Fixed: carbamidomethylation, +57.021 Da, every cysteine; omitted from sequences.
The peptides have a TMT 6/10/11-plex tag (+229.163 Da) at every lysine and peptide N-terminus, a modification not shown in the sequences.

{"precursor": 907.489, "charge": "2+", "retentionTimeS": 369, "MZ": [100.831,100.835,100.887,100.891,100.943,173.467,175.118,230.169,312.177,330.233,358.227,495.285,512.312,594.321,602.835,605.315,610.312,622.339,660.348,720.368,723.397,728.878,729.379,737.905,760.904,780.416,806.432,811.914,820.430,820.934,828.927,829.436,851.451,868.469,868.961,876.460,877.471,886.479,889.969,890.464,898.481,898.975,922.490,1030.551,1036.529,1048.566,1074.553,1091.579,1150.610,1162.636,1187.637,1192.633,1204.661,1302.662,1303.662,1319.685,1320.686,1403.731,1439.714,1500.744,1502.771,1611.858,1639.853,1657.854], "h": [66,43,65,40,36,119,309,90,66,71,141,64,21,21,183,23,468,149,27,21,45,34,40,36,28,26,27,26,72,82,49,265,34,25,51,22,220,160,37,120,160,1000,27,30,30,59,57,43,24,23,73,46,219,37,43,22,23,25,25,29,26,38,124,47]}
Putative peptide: QHDIGAANRPNVHR - 0.99
Modifications: only the fixed ones | Explained intensity: 71% | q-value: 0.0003 | Taxon: Chaetomium thermophilum
Peak assignments: 175.118 [y1], 230.169 [whole tag], 312.177 [y2], 330.233 [a1], 358.227 [b1], 495.285 [b2], 594.321 [y11-17^2], 602.835 [y11^2], 605.315 [y5-17], 610.312 [b3], 622.339 [y5], 660.348 [y12^2], 720.368 [y13-17^2], 723.397 [b4], 728.878 [y13^2], 729.379 [y13^2+i], 780.416 [b5], 811.914 [b13-17^2], 820.430 [b13^2], 820.934 [b13^2+i], 851.451 [b6], 898.481 [precursor-18^2], 898.975 [precursor-17^2], 922.490 [b7], 1036.529 [b8], 1074.553 [y10-17], 1091.579 [y10], 1187.637 [y11-17], 1192.633 [b9], 1204.661 [y11], 1302.662 [y12-17], 1303.662 [y12-17+i], 1319.685 [y12], 1320.686 [y12+i], 1403.731 [b11], 1439.714 [y13-17], 1611.858 [a13], 1639.853 [b13]

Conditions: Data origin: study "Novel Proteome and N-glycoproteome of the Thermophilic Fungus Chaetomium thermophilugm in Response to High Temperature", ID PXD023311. Organism: Thermochaetoides thermophila. Experimental condition: strain: CGMCC 3.17990; material: mycelium; medium: CCM medium; time: 3 days growth; temperature: 30, 50 and 55 °C mixed in one TMT set; fraction: 7. enzyme=trypsin. Fragmentation by HCD; spectra measured on Q Exactive Plus.